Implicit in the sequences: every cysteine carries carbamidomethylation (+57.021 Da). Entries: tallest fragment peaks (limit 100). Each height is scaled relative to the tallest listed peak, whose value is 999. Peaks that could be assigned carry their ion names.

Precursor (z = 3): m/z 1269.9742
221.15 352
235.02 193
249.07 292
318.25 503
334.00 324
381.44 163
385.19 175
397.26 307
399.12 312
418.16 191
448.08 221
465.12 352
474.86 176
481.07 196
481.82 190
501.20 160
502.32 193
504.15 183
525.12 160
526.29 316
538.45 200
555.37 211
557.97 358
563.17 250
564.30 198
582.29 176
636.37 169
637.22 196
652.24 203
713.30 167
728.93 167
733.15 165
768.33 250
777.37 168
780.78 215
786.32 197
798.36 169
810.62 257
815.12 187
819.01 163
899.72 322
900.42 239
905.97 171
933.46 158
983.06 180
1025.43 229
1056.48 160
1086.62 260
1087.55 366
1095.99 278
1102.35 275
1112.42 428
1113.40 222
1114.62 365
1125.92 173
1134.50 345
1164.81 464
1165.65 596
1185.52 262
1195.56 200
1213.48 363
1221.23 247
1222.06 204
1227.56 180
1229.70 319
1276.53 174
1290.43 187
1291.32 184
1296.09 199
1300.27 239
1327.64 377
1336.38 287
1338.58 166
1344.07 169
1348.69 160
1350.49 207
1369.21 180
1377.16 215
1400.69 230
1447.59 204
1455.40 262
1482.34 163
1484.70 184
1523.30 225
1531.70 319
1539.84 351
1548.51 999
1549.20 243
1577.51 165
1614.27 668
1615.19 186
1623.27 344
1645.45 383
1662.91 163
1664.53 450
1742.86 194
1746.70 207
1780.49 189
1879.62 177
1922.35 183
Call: unidentified
Measured neutral mass: 3806.901 Da

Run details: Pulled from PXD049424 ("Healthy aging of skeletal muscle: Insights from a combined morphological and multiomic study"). The sample analysed here came from Homo sapiens. The sample: material: skeletal muscle biopsy; clinical group: healthy (no neuromuscular disorder); extract: whole tissue protein lysate, tryptic digest. The proteins underwent trypsin digestion. Instrument = Orbitrap Fusion Lumos; fragmentation = HCD. Fragment masses are of low resolution, good to about 0.5 m/z.